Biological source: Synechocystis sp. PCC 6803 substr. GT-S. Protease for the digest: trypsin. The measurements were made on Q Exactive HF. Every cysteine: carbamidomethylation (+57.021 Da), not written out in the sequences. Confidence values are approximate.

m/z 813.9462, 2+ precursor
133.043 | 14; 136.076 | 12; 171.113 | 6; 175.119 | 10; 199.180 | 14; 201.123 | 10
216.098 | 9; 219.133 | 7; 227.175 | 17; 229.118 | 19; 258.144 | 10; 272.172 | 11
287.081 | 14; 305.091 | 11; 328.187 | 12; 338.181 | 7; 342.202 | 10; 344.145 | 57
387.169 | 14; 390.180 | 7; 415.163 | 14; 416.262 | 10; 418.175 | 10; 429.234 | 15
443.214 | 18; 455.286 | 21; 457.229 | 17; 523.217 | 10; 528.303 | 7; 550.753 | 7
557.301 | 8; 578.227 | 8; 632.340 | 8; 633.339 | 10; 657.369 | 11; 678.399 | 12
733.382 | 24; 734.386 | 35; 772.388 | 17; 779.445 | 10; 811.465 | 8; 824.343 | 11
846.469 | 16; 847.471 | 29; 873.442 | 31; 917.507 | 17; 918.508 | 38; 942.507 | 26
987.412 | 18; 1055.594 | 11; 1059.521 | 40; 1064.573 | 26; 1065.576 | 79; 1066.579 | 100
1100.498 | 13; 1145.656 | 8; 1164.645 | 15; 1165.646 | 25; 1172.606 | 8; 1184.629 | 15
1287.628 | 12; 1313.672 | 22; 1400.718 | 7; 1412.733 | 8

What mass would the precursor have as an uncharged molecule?
1625.878 Da, obtained as 2 × (m/z − 1.00728).

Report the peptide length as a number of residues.
Residue count: 14.

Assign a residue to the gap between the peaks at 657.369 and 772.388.
For a gap of 115.019, the match is asparagine (N) with deamidation, with residue mass 115.027.

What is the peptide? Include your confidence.
1) LILDIWTN(deam)GSIQPR 0.98

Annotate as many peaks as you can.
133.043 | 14 ?; 136.076 | 12 ?; 171.113 | 6 ?; 175.119 | 10 y1; 199.180 | 14 a2; 201.123 | 10 ?
216.098 | 9 ?; 219.133 | 7 ?; 227.175 | 17 b2; 229.118 | 19 ?; 258.144 | 10 ?; 272.172 | 11 y2
287.081 | 14 ?; 305.091 | 11 ?; 328.187 | 12 ?; 338.181 | 7 ?; 342.202 | 10 ?; 344.145 | 57 ?
387.169 | 14 ?; 390.180 | 7 ?; 415.163 | 14 ?; 416.262 | 10 ?; 418.175 | 10 ?; 429.234 | 15 ?
443.214 | 18 ?; 455.286 | 21 b4; 457.229 | 17 ?; 523.217 | 10 ?; 528.303 | 7 ?; 550.753 | 7 ?
557.301 | 8 ?; 578.227 | 8 ?; 632.340 | 8 ?; 633.339 | 10 ?; 657.369 | 11 y6; 678.399 | 12 ?
733.382 | 24 ?; 734.386 | 35 ?; 772.388 | 17 y7; 779.445 | 10 ?; 811.465 | 8 ?; 824.343 | 11 ?
846.469 | 16 ?; 847.471 | 29 ?; 873.442 | 31 y8; 917.507 | 17 ?; 918.508 | 38 ?; 942.507 | 26 ?
987.412 | 18 ?; 1055.594 | 11 ?; 1059.521 | 40 y9; 1064.573 | 26 ?; 1065.576 | 79 ?; 1066.579 | 100 ?
1100.498 | 13 ?; 1145.656 | 8 ?; 1164.645 | 15 ?; 1165.646 | 25 ?; 1172.606 | 8 y10; 1184.629 | 15 ?
1287.628 | 12 y11; 1313.672 | 22 ?; 1400.718 | 7 y12; 1412.733 | 8 ?

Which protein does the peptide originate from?
DNA-directed RNA polymerase subunit alpha (rpoA, P73297), residues 194 to 207.